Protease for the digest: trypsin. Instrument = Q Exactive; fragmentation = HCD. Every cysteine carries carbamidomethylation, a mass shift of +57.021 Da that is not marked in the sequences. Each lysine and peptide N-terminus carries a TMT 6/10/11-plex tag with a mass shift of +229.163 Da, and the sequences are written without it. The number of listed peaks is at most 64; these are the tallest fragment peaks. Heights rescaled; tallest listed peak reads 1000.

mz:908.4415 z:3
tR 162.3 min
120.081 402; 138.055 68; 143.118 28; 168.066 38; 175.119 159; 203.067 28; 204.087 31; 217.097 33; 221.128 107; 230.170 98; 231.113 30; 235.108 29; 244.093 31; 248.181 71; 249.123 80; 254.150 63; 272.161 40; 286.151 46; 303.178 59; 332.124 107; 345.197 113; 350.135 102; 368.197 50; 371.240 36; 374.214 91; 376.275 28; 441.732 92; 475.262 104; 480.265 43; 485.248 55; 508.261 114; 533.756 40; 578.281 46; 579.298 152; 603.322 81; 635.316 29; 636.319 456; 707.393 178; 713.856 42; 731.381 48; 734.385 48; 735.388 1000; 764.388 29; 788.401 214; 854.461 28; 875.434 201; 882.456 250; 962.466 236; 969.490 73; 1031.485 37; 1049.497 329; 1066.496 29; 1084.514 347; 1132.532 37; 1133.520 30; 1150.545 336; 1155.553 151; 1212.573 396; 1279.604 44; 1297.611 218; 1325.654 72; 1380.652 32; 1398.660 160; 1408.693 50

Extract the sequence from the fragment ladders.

For the precursor at m/z 908.4415 in charge state 3+, the neutral mass is 2722.303 Da.

y-ion ladder, read starting at the C-terminus, from H2O plus a proton (19.018):
y1 175.119: +156.101 = R
y2 303.178: +128.059 = Q
y3 374.214: +71.036 = A
y4 475.262: +101.048 = T
y5 603.322: +128.060 = Q
y6 731.381: +128.059 = Q
y7 788.401: +57.020 = G
y8 875.434: +87.033 = S
y9 962.466: +87.032 = S
y10 1049.497: +87.031 = S
y11 1150.545: +101.048 = T
y12 1297.611: +147.066 = F
y13 1398.660: +101.049 = T
Interval from the last y ion to the full peptide (MH+): 1324.65 = a stretch that the mass alone does not identify

Stepping through the b ions from the N-terminus, beginning from a proton (1.007):
b1 345.197: +344.190 = D with the terminal +229.16
b2 508.261: +163.064 = Y
b3 579.298: +71.037 = A
b4 636.319: +57.021 = G
b5 735.388: +99.069 = V
b6 882.456: +147.068 = F
b7 969.490: +87.034 = S
b8 1084.514: +115.024 = D
b9 1155.553: +71.039 = A
b10 1212.573: +57.020 = G
b11 1325.654: +113.081 = L/I

The peptide in the match is DYAGVFSDAGLTFTSSSGQQTAQR, at 2722.304 Da by calculation. The steps do not tell L from I, so the letters chosen there are not shown by the ladders.

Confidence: high, 99%
Labelled peaks: 120.081 imm. F, 175.119 y1, 203.067 int. SD, 221.128 int. TF-CO, 230.170 intact tag, 231.113 int. TF-H2O, 235.108 int. YA, 244.093 int. DAG, 249.123 int. TF, 254.150 int. GLT-H2O, 272.161 int. GLT, 286.151 y2-NH3, 303.178 y2, 332.124 int. FSD-H2O, 345.197 b1, 350.135 int. FSD, 374.214 y3, 475.262 y4, 480.265 a2, 508.261 b2, 579.298 b3, 603.322 y5, 636.319 b4, 707.393 a5, 731.381 y6, 735.388 b5, 788.401 y7, 854.461 a6, 875.434 y8, 882.456 b6, 962.466 y9, 969.490 b7, 1031.485 y10-H2O, 1049.497 y10, 1066.496 b8-H2O, 1084.514 b8, 1132.532 y11-H2O, 1133.520 y11-NH3, 1150.545 y11, 1155.553 b9, 1212.573 b10, 1279.604 y12-H2O, 1297.611 y12, 1325.654 b11, 1380.652 y13-H2O, 1398.660 y13, 1408.693 b12-H2O